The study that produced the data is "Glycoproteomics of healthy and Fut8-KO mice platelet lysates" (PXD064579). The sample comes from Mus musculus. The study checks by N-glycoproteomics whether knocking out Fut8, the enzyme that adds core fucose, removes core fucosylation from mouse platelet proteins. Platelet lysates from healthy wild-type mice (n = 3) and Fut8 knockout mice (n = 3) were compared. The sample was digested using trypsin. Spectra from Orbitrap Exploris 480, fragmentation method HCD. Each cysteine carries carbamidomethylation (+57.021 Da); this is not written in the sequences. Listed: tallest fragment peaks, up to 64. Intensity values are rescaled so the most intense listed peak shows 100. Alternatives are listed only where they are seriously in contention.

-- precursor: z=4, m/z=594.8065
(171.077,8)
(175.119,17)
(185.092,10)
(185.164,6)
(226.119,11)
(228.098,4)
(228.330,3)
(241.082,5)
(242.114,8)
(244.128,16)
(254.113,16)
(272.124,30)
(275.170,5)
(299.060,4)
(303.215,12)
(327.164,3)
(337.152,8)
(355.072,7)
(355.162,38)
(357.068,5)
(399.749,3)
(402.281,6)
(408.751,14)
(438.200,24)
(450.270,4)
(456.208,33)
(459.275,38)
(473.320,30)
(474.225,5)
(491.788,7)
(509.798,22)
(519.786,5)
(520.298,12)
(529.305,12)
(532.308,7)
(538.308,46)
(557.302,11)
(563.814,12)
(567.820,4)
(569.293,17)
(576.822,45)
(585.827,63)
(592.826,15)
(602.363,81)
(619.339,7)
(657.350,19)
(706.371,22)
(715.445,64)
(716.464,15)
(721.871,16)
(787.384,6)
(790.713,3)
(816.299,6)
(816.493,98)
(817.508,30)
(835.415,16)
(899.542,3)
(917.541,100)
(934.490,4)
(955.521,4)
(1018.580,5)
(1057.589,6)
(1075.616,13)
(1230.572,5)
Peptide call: LVKGHAYSVTGAEEVESSGSLQK, strong
Elemental formula: C102H166N28O37
Calculated mass: 2375.1969 Da
Precursor mass error: +0.0 ppm
Intensity explained: 12%
Observed mass: 2375.197 Da
Ion assignments: 185.164: a2; 275.170: y2; 519.786: b10-H2O^2+; 532.308: y5; 557.302: b11^2+; 592.826: b12^2+; 619.339: y6; 657.350: b13^2+; 706.371: y7; 721.871: b14^2+; 835.415: y8; 934.490: y9; 955.521: b9